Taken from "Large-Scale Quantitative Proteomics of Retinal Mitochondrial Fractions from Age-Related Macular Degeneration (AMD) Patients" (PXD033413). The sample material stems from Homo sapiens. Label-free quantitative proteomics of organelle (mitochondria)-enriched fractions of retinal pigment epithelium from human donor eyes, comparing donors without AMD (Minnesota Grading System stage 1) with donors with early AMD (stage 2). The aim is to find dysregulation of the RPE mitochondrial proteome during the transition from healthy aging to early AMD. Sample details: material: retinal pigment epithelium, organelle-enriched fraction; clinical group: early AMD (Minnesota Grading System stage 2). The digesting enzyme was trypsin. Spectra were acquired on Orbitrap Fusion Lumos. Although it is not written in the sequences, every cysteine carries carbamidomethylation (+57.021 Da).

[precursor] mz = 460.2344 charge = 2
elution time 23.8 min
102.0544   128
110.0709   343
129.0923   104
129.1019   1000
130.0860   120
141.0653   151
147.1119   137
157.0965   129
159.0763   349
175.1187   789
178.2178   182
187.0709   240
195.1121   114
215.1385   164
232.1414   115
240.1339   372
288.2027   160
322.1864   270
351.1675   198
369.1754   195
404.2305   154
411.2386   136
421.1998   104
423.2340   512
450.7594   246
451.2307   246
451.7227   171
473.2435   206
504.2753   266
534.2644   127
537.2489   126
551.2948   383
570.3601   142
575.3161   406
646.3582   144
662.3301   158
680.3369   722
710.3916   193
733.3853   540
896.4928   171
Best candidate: (pyro)-QKEQTFR
Confidence: confident, 99%
Error: -1.8 ppm
Intensity explained: 41%
Bonds covered: 5 of 6
Source protein: 2-hydroxyacyl-CoA lyase 2 (ILVBL, A1L0T0)
Position in protein: 428-434
Protein's organism: Homo sapiens
Residues the ladder does not order: Q1-K2
Fragment ions: y1 (175.1187), y2 (322.1864), y3 (423.2340), y4 (551.2948), y5 (680.3369), b2 (240.1339), b3 (369.1754), y4-NH3 (534.2644), y5-H2O (662.3301), b3-H2O (351.1675), precursor-H2O²⁺ (451.2307), precursor-NH3²⁺ (451.7227), E immonium (102.0544)